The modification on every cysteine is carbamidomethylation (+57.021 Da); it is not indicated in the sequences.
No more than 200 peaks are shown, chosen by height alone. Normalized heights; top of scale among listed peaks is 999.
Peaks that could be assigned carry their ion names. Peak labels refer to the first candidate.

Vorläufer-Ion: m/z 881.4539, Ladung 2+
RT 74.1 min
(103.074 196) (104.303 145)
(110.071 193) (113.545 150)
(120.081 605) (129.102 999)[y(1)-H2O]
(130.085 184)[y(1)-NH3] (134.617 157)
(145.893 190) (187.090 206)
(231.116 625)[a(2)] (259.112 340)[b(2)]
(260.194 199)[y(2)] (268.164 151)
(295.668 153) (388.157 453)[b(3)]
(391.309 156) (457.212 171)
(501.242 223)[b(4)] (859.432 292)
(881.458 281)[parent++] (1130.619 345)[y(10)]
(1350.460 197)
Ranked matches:
* (+26)-TMELMKEGLEWAGLK: about even, 40%
Precursor neutral mass: 1760.893 Da

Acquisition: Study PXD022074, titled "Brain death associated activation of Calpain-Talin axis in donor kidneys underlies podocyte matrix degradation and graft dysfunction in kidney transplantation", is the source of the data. The sample was taken from Homo sapiens. The study asks whether proteolytic degradation of podocyte cytoskeletal proteins in kidneys donated after brain death relates to post-transplant graft dysfunction. Pooled donor kidney biopsies from suboptimal and good outcome groups were separated by SDS-PAGE, and gel lanes were cut into slices for protein topography and migration analysis (PROTOMAP). Each pool was run in two aliquot lanes. Experimental condition: run type: fraction series; material: kidney cortex biopsy, pooled; fraction: gel slice 15. The protease used was trypsin. The data come from Q Exactive HF.